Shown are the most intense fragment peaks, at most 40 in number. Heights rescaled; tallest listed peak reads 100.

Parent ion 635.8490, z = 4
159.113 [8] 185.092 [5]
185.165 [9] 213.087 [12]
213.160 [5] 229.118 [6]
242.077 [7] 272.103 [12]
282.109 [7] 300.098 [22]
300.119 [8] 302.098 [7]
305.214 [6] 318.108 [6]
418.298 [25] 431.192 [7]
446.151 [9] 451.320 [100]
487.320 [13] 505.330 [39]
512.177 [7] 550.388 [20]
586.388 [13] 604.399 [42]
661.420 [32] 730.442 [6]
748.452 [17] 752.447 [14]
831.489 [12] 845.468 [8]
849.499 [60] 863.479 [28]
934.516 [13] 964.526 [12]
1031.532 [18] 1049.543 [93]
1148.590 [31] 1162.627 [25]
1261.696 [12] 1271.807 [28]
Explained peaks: {"y1+": 451.320, "b8+": 1049.543, "y5+": 849.499, "b3+": 604.399, "b2+": 505.330, "b4+": 661.420, "y7-H2O+": 1148.590, "b6+": 863.479, "b9+": 1162.627, "b1+": 418.298, "y2+": 550.388, "b8-H2O+": 1031.532, "b5+": 748.452, "y4+": 752.447, "b7+": 934.516, "b3-H2O+": 586.388, "b2-H2O+": 487.320, "y5-H2O+": 831.489, "internal-DP": 213.087, "b10+": 1261.696, "y6+": 964.526, "internal-LV-CO": 185.165, "internal-PDS": 300.119, "b6-H2O+": 845.468, "internal-DAD": 302.098, "internal-PDS-H2O": 282.109, "internal-IW[Oxidation]D": 431.192, "internal-DL": 229.118, "intact tag": 305.214, "b5-H2O+": 730.442, "internal-W[Oxidation]D": 318.108, "internal-LV": 213.160, "internal-DP-CO": 185.092}
Possible sequences:
1) [TMTpro]-ISVGSDADLVIW[Oxidation]DPDSVK[TMTpro], probability 0.75

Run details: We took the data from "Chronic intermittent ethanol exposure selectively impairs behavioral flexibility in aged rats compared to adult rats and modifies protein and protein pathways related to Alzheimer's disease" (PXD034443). Derived from Rattus norvegicus. Experimental condition: material: hippocampus; time: aged (70 weeks old at start); tmt mix: ethanol gavage and water gavage rats; fraction: 23. The protease used was trypsin. The instrument used was Q Exactive HF.